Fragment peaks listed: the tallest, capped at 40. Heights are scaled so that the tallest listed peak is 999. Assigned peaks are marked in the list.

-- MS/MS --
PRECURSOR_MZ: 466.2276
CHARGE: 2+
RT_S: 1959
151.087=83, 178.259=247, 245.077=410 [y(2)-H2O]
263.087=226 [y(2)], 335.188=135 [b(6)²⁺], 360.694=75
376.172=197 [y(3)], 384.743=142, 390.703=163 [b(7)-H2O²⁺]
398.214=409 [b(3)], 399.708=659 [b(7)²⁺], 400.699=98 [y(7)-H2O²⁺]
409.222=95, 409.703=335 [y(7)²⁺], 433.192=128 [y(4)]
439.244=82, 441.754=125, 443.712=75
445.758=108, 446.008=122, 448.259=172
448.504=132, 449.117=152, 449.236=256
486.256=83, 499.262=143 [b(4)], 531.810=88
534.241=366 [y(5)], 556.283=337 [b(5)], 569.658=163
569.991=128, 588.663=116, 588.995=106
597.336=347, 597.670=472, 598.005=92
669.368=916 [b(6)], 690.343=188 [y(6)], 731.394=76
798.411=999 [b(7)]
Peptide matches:
1) [+42.0106]-AQRTGLED [0.99]
PTMs: acetylation on the N-terminus | Molecular formula: C37H62N12O16 | Calculated monoisotopic mass: 930.4407 Da | Precursor error: -0.0 ppm | Intensity explained: 62% | Cleavages seen: 7 of 7 | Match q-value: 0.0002 | Organism: Homo sapiens | Measured neutral mass: 930.441 Da

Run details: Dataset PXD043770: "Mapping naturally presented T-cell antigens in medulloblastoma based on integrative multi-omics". The specimen is from Homo sapiens. Recorded for this sample: material: brain tumor tissue; clinical group: medulloblastoma; extract: HLA class I immunoprecipitation (W6/32). Protease digestion: not performed. The mass spectrometer used was Orbitrap Fusion Lumos, with CID as the fragmentation method.